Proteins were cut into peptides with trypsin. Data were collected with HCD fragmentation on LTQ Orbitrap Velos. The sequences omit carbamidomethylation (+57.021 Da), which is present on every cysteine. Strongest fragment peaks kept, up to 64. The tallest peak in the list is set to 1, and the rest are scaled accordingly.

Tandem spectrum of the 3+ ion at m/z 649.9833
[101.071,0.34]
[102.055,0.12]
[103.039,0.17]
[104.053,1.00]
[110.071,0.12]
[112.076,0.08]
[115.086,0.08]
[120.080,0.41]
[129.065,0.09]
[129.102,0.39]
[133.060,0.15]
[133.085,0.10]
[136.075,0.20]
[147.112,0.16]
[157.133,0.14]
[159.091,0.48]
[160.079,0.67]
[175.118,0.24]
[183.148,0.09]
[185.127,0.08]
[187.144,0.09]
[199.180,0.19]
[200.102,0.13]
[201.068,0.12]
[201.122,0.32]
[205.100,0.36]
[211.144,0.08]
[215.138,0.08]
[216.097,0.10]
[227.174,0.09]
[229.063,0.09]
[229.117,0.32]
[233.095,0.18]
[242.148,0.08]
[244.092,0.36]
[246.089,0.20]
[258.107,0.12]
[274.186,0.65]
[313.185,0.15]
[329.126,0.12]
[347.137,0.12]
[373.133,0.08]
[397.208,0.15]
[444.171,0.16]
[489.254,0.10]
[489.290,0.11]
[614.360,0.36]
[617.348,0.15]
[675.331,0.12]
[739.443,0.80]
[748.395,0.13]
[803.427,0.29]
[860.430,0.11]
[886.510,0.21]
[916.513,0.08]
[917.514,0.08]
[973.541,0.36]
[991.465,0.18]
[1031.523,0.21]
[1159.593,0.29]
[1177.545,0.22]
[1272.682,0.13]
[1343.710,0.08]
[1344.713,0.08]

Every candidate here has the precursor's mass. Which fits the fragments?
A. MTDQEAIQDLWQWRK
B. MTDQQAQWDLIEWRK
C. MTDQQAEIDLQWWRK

A.

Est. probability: 0.99
Assignments:
- 104.053: imm(M)
- 159.091: imm(W)
- 129.102: y(1)-H2O
- 205.100: a(2)
- 101.071: imm(Q)
- 803.427: y(5)
- 1159.593: y(8)
- 233.095: b(2)
- 444.171: internal DQEA
- 147.112: y(1)
- 617.348: y(4)
- 313.185: internal AIQ
- 1272.682: y(9)
- 102.055: imm(E)
- 489.290: y(3)
- 373.133: internal DQE
- 917.514: y(6) iso1
- 916.513: y(6)
- 1344.713: y(10) iso1
- 1343.710: y(10)